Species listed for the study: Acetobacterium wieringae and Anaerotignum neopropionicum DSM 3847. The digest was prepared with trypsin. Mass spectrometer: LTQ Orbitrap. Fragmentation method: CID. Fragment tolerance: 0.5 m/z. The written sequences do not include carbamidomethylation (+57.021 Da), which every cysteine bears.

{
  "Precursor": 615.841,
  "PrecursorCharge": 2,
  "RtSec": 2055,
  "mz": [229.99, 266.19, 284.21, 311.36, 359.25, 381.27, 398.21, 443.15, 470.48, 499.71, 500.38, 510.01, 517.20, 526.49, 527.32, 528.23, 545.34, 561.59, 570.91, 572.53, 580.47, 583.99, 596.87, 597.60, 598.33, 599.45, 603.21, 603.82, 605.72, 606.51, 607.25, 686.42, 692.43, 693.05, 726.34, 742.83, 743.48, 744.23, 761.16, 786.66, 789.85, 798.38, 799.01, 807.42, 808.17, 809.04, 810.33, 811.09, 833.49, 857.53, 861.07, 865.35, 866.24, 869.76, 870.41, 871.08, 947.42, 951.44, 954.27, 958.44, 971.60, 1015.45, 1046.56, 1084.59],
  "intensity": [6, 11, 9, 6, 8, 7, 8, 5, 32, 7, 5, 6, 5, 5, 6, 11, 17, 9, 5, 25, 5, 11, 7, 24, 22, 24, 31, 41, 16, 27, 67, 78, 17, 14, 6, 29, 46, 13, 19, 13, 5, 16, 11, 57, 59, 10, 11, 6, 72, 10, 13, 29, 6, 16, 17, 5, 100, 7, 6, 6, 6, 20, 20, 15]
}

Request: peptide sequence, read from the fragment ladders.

At charge 2+, a precursor m/z of 615.841 gives a neutral mass of 1229.667 Da.

Reading from the C-terminal end, the y series starts at water plus a proton (19.018):
y ion 470.48: +451.46 = a stretch that the mass alone does not identify
y ion 599.45: +128.97 = E
y ion 686.42: +86.97 = S
y ion 833.49: +147.07 = F
y ion 947.42: +113.93 = N
y ion 1046.56: +99.14 = V
MH+ minus the last y ion: 184.11 = a gap that fits A + L/I, or P + S (order open)

b series, N-terminal residue first, counted from a proton (1.007):
b ion 284.21: +283.20 = a gap that fits P + W (order open)
b ion 398.21: +114.00 = N
b ion 545.34: +147.13 = F
b ion 761.16: +215.82 = a gap that fits D + T, or E + S (order open)
b ion 971.60: +210.44 = a gap that fits L/I + P (order open)
b ion 1084.59: +112.99 = L/I
What is left from the last b ion to MH+ less water: 128.07 = K/Q

Together the steps give <184.11>VNFSE<210.44>L(K/Q), with each open stretch written as its mass. L is written for L/I.

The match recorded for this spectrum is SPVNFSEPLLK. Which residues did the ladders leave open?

184.11: SP, 184.085 by calculation
210.44: PL, 210.137 by calculation
Peptide mass: 1229.666 Da (calculated).

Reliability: 99%
Ions assigned:
- b3-H2O, 266.19
- b3, 284.21
- b4-NH3, 381.27
- b4, 398.21
- y4, 470.48
- a5, 517.20
- b5-H2O, 527.32
- b5-NH3, 528.23
- b5, 545.34
- y10 2+, 572.53
- y5, 599.45
- prec-H2O 2+, 607.25
- y6, 686.42
- b7-H2O, 743.48
- b7-NH3, 744.23
- b7, 761.16
- y7, 833.49
- y8, 947.42
- b9, 971.60
- y9, 1046.56
- b10, 1084.59